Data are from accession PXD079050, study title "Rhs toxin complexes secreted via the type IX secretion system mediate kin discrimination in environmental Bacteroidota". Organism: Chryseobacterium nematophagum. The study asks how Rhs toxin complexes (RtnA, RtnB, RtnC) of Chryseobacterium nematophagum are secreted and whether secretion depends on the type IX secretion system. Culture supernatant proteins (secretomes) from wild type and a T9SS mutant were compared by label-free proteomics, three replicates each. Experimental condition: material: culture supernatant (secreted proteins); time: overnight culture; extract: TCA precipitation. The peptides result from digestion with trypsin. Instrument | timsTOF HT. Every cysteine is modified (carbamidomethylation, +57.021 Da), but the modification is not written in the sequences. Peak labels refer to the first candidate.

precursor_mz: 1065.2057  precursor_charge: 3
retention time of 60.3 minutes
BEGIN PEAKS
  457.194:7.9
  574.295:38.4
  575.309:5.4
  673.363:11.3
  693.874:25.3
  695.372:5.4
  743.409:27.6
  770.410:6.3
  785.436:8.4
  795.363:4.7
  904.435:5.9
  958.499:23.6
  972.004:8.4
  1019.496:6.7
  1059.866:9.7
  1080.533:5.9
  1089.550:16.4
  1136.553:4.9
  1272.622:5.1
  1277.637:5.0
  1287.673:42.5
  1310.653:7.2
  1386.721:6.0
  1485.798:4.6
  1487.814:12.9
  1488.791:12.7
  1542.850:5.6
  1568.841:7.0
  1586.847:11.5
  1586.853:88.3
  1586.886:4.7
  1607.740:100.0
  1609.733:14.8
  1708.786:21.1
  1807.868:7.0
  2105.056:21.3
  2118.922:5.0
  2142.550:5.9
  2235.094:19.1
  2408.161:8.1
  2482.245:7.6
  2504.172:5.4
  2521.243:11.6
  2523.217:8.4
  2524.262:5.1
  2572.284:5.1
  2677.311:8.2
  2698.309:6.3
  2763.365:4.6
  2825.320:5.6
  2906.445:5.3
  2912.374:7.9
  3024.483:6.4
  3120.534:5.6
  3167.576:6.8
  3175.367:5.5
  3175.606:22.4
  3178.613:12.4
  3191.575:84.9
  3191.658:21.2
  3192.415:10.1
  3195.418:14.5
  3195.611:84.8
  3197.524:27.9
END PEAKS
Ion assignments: 457.194 is int. TPEE | 574.295 is y5 | 673.363 is y6 | 693.874 is b12++ | 743.409 is b13++ | 770.410 is b7 | 795.363 is y14-H2O++ | 904.435 is y16++ | 958.499 is y9 | 1287.673 is b11 | 1310.653 is b23++ | 1485.798 is b13 | 1568.841 is b14-H2O | 1586.853 is b14 | 1607.740 is y14 | 1708.786 is y15 | 1807.868 is y16 | 2105.056 is b18 | 2408.161 is b21 | 2521.243 is b22 | 2677.311 is b24 | 2763.365 is y24
Best candidate: AVIM[Oxidation]EPIM[Oxidation]KLEVVTPEEYMGDIVGDLNR
Chance of being right: 0.90
Mods: oxidation on M4 and oxidation on M8 | Theoretical neutral mass: 3192.5757 Da | Mass error: +6.1 ppm | Bonds covered: 12 of 27 | Order taken from the database: A1-M4, E5-I7, M8-E11, P15-Y18, G20-D21, D25-R28